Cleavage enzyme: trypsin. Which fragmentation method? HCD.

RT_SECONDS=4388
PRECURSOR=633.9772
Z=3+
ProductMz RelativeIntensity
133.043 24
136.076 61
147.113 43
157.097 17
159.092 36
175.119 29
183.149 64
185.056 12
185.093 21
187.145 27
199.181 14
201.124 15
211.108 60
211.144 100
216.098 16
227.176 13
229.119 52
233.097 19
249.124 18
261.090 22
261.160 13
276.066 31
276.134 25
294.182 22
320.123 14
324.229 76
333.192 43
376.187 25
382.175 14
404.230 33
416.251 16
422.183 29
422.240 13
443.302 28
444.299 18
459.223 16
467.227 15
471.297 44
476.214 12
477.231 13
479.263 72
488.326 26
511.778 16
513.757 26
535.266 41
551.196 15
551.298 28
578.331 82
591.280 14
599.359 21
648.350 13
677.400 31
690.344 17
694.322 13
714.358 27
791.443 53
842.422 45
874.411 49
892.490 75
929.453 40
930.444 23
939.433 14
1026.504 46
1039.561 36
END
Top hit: PLLFQC(cam)DPSGAYFAWK 99%
Calculated monoisotopic mass: 1898.9025 Da
Precursor mass error: +3.8 ppm
Intensity explained: 45%
Observed mass: 1898.910 Da
Residues whose order the peaks leave open: P1-L2, C6-D7, G10-A11
Annotation: 211.144 -> b2; 324.229 -> b3; 183.149 -> a2; 136.076 -> imm Y; 874.411 -> b7; 1026.504 -> y9; 842.422 -> y7; 471.297 -> b4; 333.192 -> y2; 147.113 -> y1; 929.453 -> y8; 159.092 -> imm W; 404.230 -> y3; 443.302 -> a4; 551.298 -> y4; 714.358 -> y5; 513.757 -> y9++; 133.043 -> imm C(cam); 599.359 -> b5; 216.098 -> internal SGA; 551.196 -> internal FQC(cam)D; 382.175 -> internal AYF; 476.214 -> internal PSGAY